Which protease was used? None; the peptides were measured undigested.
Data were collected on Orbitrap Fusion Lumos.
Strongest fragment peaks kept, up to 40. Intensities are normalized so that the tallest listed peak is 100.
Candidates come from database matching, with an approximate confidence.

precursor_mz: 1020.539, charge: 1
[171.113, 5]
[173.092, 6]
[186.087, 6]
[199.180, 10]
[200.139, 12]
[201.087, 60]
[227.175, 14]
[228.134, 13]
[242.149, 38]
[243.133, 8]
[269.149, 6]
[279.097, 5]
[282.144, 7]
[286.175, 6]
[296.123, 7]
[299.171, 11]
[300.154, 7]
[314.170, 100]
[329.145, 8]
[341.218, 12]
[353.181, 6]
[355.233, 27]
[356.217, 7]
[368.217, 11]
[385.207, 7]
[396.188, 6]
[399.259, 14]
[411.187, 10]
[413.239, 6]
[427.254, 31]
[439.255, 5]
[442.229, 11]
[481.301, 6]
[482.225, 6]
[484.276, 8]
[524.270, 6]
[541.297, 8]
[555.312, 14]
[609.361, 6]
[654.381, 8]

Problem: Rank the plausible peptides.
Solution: AELLQVANY - 0.99

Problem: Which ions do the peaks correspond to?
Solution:
y2	296.123
b2	201.087
b3	314.170
b4	427.254
b5	555.312
b6	654.381
a2	173.092
a3	286.175
a4	399.259
internal VA	171.113
internal AN	186.087
internal LL-CO	199.180
internal QV-CO	200.139
internal LL	227.175
internal QV	228.134
internal LQ	242.149
internal EL	243.133
internal QVA	299.171
internal LQV	341.218
internal LLQ	355.233
internal ELL	356.217
internal ELLQ	484.276

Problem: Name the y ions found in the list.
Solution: y2.

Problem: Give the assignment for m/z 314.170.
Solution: The ion observed at m/z 314.170 is b3. It represents the first 3 residues (AEL), charge 1+.